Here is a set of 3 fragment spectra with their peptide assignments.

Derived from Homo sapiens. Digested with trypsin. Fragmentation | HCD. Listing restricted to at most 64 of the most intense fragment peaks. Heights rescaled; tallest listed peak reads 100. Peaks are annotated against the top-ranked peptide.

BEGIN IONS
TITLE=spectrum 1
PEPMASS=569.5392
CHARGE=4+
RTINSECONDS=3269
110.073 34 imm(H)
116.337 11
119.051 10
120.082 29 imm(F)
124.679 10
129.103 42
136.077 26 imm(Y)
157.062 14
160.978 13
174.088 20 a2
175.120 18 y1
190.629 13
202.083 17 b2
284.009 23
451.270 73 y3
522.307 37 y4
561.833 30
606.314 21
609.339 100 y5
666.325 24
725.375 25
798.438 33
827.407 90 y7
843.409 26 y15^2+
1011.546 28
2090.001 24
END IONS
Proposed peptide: NSLFKFESSSHAISMSAYLR
How sure: 0.90
Calculated monoisotopic mass: 2274.1103 Da; Species: Homo sapiens; Order not shown by the fragments: N1-S2, L3-K5, F6-I13, S14-M15, Y18-L19

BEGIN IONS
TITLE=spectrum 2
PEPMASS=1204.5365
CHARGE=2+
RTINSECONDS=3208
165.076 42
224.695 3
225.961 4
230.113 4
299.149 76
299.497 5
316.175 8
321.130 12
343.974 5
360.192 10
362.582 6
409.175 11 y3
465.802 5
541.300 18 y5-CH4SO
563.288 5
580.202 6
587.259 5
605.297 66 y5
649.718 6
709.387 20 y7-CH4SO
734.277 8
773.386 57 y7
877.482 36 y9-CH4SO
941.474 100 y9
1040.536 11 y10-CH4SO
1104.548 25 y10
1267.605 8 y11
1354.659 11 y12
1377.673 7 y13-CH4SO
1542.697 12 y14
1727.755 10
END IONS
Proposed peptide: STFSEEANTSSYYPAPAPVM[Oxidation]DK
How sure: 0.90
Calculated monoisotopic mass: 2407.0526 Da; Species: Homo sapiens; Order not shown by the fragments: S1-N8, T9-S10, P14-A15, P16-A17, P18-V19, M20-K22

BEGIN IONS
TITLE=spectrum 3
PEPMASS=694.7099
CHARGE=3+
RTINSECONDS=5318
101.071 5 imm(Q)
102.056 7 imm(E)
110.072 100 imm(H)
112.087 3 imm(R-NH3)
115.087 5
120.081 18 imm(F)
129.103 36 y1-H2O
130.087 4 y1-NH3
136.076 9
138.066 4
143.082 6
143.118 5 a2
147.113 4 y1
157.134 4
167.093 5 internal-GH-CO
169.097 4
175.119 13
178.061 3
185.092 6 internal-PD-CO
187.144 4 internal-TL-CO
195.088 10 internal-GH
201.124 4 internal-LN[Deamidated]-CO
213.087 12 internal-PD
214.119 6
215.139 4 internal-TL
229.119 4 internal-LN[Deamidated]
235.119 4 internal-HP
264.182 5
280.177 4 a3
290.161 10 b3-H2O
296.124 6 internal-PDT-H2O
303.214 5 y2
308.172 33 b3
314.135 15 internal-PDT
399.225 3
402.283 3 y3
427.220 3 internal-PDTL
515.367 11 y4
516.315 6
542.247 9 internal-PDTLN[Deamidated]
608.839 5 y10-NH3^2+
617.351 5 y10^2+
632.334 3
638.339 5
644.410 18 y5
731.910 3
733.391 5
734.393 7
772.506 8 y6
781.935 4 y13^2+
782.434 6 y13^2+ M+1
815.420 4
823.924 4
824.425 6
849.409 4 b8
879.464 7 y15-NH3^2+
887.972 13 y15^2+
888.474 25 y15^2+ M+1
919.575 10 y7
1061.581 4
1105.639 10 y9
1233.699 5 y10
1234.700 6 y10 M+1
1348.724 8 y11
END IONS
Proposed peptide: LGHPDTLN[Deamidated]QGEFKELVRK
How sure: 0.99
Calculated monoisotopic mass: 2081.0906 Da; Species: Homo sapiens; Order not shown by the fragments: L1-H3, P4-D5, T6-L7, G10-E11